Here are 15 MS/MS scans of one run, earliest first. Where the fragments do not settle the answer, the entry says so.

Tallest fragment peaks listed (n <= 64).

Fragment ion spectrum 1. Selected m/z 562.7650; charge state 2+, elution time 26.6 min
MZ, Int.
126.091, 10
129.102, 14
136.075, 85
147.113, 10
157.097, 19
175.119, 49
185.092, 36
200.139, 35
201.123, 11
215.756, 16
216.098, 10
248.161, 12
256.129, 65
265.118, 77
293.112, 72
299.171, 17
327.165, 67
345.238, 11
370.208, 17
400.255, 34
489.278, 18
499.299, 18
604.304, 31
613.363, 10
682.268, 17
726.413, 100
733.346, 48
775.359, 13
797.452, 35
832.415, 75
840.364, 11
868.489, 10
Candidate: unidentified

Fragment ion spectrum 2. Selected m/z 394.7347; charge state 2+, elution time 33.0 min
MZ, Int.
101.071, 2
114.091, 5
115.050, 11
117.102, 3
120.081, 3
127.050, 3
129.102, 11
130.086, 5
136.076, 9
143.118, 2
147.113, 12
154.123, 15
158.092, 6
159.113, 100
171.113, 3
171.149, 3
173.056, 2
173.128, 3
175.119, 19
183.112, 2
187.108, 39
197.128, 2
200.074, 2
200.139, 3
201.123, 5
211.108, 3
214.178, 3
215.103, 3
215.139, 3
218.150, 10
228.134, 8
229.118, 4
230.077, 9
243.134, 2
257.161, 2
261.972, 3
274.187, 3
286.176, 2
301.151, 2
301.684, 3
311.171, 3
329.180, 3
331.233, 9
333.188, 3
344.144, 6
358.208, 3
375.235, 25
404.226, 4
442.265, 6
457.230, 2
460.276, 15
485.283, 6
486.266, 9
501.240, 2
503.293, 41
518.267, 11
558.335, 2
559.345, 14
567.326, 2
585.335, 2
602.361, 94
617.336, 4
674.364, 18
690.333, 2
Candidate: SVVQTVR (confidence 0.80)
Labelled peaks: y1+ = 175.119, y2+ = 274.187, y3+ = 375.235, y4+ = 503.293, y5+ = 602.361, y5++ = 301.684, b2+ = 187.108, b3+ = 286.176, y1-NH3+ = 158.092, y2-NH3+ = 257.161, y3-NH3+ = 358.208, y4-H2O+ = 485.283, y4-NH3+ = 486.266, y5-NH3+ = 585.335, a2+ = 159.113, internal TV-CO = 173.128, internal TV-H2O = 183.112, internal VQ-CO = 200.139, internal TV = 201.123, internal VQ = 228.134, internal VQT-H2O = 311.171, internal VQT = 329.180, imm. Q = 101.071

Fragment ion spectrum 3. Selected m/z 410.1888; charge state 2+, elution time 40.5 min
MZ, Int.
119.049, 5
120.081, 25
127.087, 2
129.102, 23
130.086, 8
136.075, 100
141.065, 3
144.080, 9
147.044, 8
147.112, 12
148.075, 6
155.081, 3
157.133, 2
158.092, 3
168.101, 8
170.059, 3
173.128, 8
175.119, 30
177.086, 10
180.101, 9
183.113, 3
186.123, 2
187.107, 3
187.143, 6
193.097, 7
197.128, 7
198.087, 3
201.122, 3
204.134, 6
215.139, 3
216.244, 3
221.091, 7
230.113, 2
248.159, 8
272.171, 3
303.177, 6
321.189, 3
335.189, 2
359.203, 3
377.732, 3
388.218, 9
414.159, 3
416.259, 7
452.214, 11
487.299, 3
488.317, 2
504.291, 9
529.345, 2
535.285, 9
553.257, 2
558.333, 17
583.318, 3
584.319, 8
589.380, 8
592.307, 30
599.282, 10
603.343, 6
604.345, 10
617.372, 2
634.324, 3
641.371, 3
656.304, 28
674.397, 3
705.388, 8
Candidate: YGFGM(ox)TK (confidence 0.85)
Modifications: oxidation on M5
Calculated mass: 818.3633 Da
Precursor error: -0.3 ppm
Backbone bonds with an ion: 5 of 6
Labelled peaks: y1+ = 147.112, y2+ = 248.159, y4+ = 452.214, y5+ = 599.282, y6+ = 656.304, b2+ = 221.091, y1-H2O+ = 129.102, y1-NH3+ = 130.086, y4-CH4SO+ = 388.218, y5-CH4SO+ = 535.285, y6-CH4SO+ = 592.307, a2+ = 193.097, imm. F = 120.081, imm. Y = 136.075

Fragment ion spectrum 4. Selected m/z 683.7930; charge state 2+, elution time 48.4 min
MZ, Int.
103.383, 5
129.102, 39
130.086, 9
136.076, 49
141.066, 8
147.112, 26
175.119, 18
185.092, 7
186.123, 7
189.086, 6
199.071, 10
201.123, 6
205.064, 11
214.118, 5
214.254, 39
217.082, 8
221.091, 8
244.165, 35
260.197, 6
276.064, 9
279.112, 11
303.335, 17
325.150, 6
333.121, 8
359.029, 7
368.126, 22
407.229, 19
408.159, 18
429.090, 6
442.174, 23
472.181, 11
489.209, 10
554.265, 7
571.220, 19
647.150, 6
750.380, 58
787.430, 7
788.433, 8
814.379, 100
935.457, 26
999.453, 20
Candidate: YGM(ox)GQPYM(ox)YPK (confidence 0.95)
Modifications: oxidation on M3 and oxidation on M8
Calculated mass: 1365.5733 Da
Precursor error: -1.4 ppm
Backbone bonds with an ion: 7 of 10
Labelled peaks: y1+ = 147.112, y2+ = 244.165, y3+ = 407.229, y4+ = 554.265, y6+ = 814.379, y8+ = 999.453, b2+ = 221.091, b3+ = 368.126, y1-H2O+ = 129.102, y1-NH3+ = 130.086, y6-CH4SO+ = 750.380, y8-CH4SO+ = 935.457, b5-CH4SO+ = 489.209, internal GM(ox) = 205.064, internal M(ox)GQ = 333.121, internal PYM(ox) = 408.159, internal PYM(ox)Y = 571.220, imm. Y = 136.076

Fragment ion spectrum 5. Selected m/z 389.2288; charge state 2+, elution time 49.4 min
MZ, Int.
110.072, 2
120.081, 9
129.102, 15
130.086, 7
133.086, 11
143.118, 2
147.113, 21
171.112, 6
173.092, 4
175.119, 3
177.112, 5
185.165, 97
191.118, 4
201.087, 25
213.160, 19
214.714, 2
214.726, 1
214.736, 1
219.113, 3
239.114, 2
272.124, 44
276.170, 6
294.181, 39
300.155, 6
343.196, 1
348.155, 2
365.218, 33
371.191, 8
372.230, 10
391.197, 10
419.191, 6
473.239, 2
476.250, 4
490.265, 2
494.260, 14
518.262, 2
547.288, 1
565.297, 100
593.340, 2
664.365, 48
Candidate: IVAEAFK (confidence 0.99)
Modifications: none
Calculated mass: 776.4432 Da
Precursor error: -0.2 ppm
Backbone bonds with an ion: 6 of 6
Labelled peaks: y1+ = 147.113, y2+ = 294.181, y3+ = 365.218, y4+ = 494.260, y5+ = 565.297, y6+ = 664.365, b2+ = 213.160, y1-H2O+ = 129.102, y1-NH3+ = 130.086, y2-H2O+ = 276.170, y4-H2O+ = 476.250, y5-H2O+ = 547.288, a2+ = 185.165, internal VA-CO = 143.118, internal VA = 171.112, internal AE-CO = 173.092, internal AF-CO = 191.118, internal AE = 201.087, internal AF = 219.113, internal AEA = 272.124, internal VAE = 300.155, internal EAF = 348.155, internal VAEA = 371.191, internal AEAF = 419.191, imm. F = 120.081

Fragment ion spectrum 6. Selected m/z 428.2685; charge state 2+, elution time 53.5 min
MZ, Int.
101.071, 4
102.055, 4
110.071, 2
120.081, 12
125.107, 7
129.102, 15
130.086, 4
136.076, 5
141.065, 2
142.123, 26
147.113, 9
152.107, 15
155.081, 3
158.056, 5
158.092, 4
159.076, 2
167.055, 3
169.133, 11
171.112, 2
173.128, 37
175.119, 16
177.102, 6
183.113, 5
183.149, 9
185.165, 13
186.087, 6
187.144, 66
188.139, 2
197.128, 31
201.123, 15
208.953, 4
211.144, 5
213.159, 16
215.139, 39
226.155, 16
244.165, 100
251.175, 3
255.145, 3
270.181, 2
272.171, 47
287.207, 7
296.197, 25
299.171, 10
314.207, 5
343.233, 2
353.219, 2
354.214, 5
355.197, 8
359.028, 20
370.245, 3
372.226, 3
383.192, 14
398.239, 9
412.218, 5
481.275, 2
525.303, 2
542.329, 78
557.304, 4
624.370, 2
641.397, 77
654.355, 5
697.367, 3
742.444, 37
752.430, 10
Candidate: no confident match

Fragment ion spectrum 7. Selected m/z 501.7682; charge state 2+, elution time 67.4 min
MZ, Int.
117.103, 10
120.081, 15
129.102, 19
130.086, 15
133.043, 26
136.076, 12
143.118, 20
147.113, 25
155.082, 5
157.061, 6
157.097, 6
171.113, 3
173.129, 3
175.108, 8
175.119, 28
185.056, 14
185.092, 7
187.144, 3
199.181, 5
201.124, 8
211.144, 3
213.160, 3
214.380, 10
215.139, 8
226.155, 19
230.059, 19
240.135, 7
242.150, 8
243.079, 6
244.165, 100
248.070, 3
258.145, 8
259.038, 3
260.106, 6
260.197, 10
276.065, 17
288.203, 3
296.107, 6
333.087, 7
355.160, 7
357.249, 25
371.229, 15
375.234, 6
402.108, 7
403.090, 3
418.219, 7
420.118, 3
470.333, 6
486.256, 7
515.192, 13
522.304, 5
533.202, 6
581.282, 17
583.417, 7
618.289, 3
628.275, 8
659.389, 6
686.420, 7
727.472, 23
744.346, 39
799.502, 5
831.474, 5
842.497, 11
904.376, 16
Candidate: no reliable match

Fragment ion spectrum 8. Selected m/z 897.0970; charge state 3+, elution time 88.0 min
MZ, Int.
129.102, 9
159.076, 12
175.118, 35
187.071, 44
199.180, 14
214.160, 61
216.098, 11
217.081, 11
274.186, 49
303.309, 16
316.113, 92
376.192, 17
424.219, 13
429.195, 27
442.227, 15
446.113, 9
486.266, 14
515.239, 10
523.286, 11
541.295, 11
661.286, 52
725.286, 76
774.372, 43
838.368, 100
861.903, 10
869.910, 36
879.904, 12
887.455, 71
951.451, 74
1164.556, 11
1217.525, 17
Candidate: no reliable match

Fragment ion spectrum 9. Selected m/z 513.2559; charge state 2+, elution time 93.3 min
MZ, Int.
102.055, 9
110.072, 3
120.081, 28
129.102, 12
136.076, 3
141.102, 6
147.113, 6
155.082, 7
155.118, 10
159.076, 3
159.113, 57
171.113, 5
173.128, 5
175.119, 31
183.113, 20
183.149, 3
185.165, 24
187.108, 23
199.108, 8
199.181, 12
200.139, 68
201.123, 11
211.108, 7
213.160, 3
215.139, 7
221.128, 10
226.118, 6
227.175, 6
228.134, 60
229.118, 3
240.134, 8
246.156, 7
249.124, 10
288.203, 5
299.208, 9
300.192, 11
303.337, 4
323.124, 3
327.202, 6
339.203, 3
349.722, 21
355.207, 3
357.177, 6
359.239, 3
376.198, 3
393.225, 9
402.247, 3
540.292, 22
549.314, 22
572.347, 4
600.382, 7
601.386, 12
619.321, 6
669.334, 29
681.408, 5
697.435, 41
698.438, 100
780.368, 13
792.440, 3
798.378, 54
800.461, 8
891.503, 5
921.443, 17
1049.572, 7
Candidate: NLEEFFAR (confidence 0.95)
Modifications: none
Calculated mass: 1024.4978 Da
Precursor error: -0.5 ppm
Backbone bonds with an ion: 6 of 7
Labelled peaks: y1+ = 175.119, y2+ = 246.156, y3+ = 393.225, y4+ = 540.292, y5+ = 669.334, y6+ = 798.378, b2+ = 228.134, b3+ = 357.177, y3-NH3+ = 376.198, b2-NH3+ = 211.108, a2+ = 200.139, imm. E = 102.055, imm. F = 120.081

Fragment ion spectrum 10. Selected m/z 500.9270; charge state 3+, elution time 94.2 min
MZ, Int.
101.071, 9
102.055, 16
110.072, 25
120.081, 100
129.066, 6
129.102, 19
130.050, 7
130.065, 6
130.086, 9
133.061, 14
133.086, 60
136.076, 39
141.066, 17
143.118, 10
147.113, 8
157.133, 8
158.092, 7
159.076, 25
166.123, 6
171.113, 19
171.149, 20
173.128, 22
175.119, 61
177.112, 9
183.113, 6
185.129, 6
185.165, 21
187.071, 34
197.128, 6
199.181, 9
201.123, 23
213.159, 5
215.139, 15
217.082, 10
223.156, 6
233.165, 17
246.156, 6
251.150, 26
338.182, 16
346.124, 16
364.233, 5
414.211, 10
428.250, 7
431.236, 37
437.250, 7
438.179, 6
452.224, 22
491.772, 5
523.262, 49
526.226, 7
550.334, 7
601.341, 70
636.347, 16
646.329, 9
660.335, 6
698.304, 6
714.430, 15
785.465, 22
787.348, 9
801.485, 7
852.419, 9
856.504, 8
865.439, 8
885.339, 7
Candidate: GETDELAALVAQQR (confidence 0.95)
Modifications: none
Calculated mass: 1499.7580 Da
Precursor error: +0.8 ppm
Backbone bonds with an ion: 7 of 13
Labelled peaks: y1+ = 175.119, y3+ = 431.236, y5+ = 601.341, y6+ = 714.430, y7+ = 785.465, y8+ = 856.504, b2+ = 187.071, b8+ = 787.348, y1-NH3+ = 158.092, y3-NH3+ = 414.211, b7-H2O+ = 698.304, a2+ = 159.076, internal ETD = 346.124, imm. Q = 101.071, imm. E = 102.055

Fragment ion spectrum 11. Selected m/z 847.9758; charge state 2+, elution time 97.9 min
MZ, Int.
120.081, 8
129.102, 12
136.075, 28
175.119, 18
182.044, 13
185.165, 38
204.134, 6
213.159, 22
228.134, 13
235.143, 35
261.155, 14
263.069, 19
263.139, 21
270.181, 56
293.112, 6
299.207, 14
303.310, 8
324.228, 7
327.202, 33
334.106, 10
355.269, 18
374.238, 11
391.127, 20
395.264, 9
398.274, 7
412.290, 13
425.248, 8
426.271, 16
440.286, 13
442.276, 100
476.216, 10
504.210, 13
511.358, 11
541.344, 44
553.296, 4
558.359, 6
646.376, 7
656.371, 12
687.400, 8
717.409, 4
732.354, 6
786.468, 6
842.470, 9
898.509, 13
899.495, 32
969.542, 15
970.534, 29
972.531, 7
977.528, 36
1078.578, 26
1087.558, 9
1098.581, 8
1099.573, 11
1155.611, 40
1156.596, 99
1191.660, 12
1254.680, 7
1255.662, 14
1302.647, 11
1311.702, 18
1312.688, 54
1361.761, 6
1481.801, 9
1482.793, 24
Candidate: unidentified
A peptide near this m/z would explain some peaks: DM(ox)AGLLTPYATGELVK, 2+, precursor 847.94. Ions: b2+ = 263.069, b3+ = 334.106, b4+ = 391.127, b5+ = 504.210, y6+ = 646.376, y9+ = 977.528, y10+ = 1078.578, y11+ = 1191.660, y13+ = 1361.761

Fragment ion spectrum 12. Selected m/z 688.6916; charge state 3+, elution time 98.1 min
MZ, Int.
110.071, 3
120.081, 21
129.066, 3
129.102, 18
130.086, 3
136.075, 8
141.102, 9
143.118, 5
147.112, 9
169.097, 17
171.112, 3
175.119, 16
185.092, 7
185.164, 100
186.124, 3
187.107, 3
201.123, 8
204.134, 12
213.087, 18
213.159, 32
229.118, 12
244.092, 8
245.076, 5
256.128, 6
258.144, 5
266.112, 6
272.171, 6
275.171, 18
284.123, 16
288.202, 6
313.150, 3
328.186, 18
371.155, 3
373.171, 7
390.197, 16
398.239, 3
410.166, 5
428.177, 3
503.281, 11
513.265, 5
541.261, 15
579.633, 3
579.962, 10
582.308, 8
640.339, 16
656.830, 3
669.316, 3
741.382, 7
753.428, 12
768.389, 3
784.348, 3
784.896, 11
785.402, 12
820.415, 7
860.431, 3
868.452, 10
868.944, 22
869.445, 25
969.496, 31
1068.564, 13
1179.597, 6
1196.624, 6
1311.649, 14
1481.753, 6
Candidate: no confident match

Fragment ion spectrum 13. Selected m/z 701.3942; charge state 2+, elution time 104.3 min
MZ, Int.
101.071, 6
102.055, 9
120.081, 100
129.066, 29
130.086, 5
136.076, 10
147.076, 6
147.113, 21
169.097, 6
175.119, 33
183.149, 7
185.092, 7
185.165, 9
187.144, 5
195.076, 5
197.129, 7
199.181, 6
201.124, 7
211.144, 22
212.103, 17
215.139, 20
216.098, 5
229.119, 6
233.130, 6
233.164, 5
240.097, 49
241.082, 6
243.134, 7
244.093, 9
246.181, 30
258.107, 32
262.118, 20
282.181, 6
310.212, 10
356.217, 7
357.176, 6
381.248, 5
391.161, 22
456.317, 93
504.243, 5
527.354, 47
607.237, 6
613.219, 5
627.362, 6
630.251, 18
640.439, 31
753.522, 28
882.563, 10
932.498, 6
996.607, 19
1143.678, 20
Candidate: not identified

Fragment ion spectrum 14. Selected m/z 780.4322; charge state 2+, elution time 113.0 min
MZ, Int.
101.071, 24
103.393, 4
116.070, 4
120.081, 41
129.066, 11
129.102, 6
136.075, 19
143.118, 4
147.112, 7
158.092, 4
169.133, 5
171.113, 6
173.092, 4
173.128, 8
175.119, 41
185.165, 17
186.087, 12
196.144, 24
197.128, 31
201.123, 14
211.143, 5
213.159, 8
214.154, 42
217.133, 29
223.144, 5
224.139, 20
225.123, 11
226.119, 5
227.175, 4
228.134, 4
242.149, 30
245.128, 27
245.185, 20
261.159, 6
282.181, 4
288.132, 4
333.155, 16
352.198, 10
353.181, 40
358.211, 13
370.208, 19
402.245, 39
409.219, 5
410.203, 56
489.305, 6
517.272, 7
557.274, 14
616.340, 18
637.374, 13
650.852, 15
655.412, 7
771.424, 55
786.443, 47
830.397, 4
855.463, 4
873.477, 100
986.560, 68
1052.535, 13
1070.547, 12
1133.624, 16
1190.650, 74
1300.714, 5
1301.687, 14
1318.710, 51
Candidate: unassigned

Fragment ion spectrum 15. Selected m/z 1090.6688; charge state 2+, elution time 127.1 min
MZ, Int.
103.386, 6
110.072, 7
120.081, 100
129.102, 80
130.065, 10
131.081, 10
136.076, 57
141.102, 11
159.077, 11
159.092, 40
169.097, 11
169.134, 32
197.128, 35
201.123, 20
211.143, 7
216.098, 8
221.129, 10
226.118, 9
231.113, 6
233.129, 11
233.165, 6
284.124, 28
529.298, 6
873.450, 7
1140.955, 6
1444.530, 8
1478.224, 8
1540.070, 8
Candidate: unidentified

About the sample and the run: The digest was prepared with trypsin. Spectrometer: Q Exactive HF.